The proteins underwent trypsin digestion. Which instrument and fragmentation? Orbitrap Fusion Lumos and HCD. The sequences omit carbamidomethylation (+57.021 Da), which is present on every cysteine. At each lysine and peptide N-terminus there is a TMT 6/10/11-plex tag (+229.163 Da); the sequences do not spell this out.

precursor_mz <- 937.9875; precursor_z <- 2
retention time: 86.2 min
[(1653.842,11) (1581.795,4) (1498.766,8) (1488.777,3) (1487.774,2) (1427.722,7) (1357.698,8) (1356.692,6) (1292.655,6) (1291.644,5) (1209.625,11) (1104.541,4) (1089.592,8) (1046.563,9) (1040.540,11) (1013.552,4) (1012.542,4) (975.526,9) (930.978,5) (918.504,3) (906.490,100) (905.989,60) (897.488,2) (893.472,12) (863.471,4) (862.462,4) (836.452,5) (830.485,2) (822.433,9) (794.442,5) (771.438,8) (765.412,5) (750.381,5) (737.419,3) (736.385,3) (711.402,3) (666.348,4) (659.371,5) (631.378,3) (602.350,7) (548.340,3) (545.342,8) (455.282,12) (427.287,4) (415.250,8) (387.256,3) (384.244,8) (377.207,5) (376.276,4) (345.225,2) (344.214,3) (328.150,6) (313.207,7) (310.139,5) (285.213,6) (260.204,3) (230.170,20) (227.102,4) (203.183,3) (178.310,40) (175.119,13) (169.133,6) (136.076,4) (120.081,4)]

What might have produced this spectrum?
M[+15.9949]AAFYAGFPETVAVR [0.99]

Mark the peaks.
906.490  p-CH4SO 2+ M+1
905.989  p-CH4SO 2+
230.170  cleaved tag
175.119  y1
455.282  b3-CH4SO
893.472  b7-CH4SO
1040.540  b8-CH4SO
1209.625  y11
975.526  y9
1046.563  y10
384.244  b2-CH4SO
771.438  y7
1498.766  y14
545.342  y5
1357.698  y12 M+1
602.350  b4-CH4SO
1427.722  y13
1356.692  y12
765.412  b5-CH4SO
836.452  b6-CH4SO
377.207  b1
120.081  immonium F
136.076  immonium Y
1104.541  b8
666.348  b4
918.504  y8
345.225  y3

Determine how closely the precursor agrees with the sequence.
Calculated m/z: 937.9872; error: +0.3 ppm.

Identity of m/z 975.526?
The annotation at m/z 975.526 is y9, which stands for the last 9 residues (GFPETVAVR), charge 1+.

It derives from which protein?
3-ketoacyl-CoA thiolase 2, peroxisomal (PED1, Q56WD9), residues 118 to 132.

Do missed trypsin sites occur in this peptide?
No site was missed.